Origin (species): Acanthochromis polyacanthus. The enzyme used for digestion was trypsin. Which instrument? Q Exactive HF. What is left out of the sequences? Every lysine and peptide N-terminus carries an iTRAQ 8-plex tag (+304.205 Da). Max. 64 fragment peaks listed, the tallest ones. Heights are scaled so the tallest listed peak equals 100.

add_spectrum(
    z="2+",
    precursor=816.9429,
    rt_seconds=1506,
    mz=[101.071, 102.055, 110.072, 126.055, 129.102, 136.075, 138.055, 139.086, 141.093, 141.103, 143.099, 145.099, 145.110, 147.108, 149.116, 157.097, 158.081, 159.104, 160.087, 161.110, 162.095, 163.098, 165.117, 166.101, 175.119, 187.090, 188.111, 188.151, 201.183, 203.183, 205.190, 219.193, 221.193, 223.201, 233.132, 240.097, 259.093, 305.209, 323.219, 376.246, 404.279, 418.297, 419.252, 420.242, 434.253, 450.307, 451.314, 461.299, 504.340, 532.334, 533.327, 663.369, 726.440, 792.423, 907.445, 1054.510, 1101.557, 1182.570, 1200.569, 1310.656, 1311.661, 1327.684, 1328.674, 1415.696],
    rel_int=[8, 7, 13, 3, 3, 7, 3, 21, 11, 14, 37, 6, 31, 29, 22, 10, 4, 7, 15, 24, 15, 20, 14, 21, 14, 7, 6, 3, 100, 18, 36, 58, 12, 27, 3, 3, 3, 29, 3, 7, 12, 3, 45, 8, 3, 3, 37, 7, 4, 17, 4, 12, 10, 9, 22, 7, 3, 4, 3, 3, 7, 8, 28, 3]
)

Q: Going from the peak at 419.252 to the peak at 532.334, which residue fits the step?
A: That is a gap of 113.082, so it matches leucine or isoleucine (L/I) (residue mass 113.084).

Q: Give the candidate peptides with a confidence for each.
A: NLMEDFQK (0.99)

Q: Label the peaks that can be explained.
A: 419.252 -> b1, 451.314 -> y1, 305.209 -> intact tag, 907.445 -> b5, 532.334 -> b2, 663.369 -> b3, 726.440 -> y3, 792.423 -> b4, 101.071 -> imm. Q, 1054.510 -> b6, 102.055 -> imm. E, 1182.570 -> b7, 504.340 -> a2, 1101.557 -> y6

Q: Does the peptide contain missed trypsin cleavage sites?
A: There are none.